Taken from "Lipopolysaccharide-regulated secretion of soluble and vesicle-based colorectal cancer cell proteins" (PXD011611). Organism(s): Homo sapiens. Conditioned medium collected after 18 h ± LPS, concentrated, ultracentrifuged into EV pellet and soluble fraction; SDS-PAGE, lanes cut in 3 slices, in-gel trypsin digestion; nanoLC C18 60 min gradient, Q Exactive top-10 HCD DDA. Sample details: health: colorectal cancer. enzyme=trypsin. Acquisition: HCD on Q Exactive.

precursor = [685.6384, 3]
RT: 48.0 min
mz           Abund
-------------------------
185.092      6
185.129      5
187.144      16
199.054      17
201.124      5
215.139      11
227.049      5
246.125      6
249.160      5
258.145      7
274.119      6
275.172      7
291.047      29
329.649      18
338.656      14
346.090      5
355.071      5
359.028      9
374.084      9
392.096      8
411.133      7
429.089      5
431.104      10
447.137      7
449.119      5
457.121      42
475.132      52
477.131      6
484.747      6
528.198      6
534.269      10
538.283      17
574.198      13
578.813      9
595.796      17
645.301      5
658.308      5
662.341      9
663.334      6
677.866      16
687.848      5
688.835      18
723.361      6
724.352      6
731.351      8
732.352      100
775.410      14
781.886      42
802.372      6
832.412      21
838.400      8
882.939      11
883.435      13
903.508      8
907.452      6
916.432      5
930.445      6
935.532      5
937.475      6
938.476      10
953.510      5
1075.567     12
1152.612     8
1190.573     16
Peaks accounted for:
- 275.172: y_2 +QK
- 534.269: y_4 +C(+57.02)V
- 775.410: y_6 +LQ
- 903.508: y_7 +K
- 1075.567: y_9 +GD
- 538.283: y_9++
- 1190.573: y_10 +D
- 595.796: y_10++
- 688.835: y_11++ +W
- 732.352: y_12++ +S
- 781.886: y_13++ +V
- 832.412: y_14++ +T
- 882.939: y_15++ +T
- 291.047: b_2 +C(+39.99)M(+15.99)
- 392.096: b_3 +T
- 258.145: y_2-NH3
- 645.301: y_5-NH3
- 227.049: b_2-CH4SO
- 374.084: b_3-H2O
- 475.132: b_4-H2O
- 574.198: b_5-H2O
- 201.124: int. TV
- 246.125: int. SW-CO
- 274.119: int. SW
- 883.435: y_15++ 13C
First choice: C(+39.99)M(+15.99)TTVSWDGDKLQC(+57.02)VQK
How sure: 90%
Close rivals: none found
Modified residues: cyclised carbamidomethylation on C1, oxidation on M2 and carbamidomethylation on C14
Mass error: +1.3 ppm
Share of listed intensity explained: 57%
Bond coverage: 11 of 16
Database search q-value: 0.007
Protein: Retinol-binding protein 1 (RBP1, P09455)
Residues whose order the peaks leave open: C1-M2, G9-D10, L12-Q13, C14-V15, Q16-K17